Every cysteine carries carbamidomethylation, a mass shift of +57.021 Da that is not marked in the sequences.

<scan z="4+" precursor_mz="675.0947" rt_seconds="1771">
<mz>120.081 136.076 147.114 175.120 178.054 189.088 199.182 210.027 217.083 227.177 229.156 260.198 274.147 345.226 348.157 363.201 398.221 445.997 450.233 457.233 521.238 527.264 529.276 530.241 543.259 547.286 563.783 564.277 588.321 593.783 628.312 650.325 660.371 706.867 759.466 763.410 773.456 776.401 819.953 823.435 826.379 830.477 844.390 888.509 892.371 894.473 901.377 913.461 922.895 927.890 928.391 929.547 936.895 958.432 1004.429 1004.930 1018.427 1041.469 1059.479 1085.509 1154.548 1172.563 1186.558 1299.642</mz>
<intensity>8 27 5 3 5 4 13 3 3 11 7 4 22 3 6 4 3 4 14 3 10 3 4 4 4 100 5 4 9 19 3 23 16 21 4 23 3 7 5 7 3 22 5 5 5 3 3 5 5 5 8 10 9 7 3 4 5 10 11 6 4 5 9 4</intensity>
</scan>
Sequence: LFHETSENTLLIITGDHSTPCALK
Confidence: high, 99%
Other candidates: none
Mods: only the fixed ones | Elemental formula: C118H189N31O39S | Precursor error: +0.6 ppm | Matched intensity: 38% | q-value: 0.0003 | Taxon: Kuenenia stuttgartiensis | Residues the ladder does not order: L1-H3, S6-E7, G15-D16, S18-T19, P20-A22
Annotated peaks:
- 120.081: imm(F)
- 147.114: y1
- 260.198: y2
- 398.221: b3
- 457.233: y8^2+
- 521.238: b9-18^2+
- 527.264: b4
- 530.241: b9^2+
- 543.259: y10^2+
- 588.321: y5
- 593.783: y11^2+
- 628.312: b5
- 650.325: y12^2+
- 706.867: y13^2+
- 763.410: y14^2+
- 776.401: y7
- 819.953: y15^2+
- 826.379: b7-18
- 844.390: b7
- 913.461: y8
- 958.432: b8
- 1041.469: b9-18
- 1059.479: b9
- 1085.509: y10
- 1154.548: b10-18
- 1172.563: b10
- 1186.558: y11
- 1299.642: y12

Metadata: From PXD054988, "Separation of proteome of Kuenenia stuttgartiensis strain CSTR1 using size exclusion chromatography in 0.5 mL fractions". Taxonomy: Candidatus Kuenenia stuttgartensis. Experimental condition: run type: fraction series; strain: CSTR1; material: cell extract; extract: size exclusion fraction F3 (0.5 mL); fraction: F3. Protease used: trypsin. Instrument = Orbitrap Fusion; fragmentation = HCD.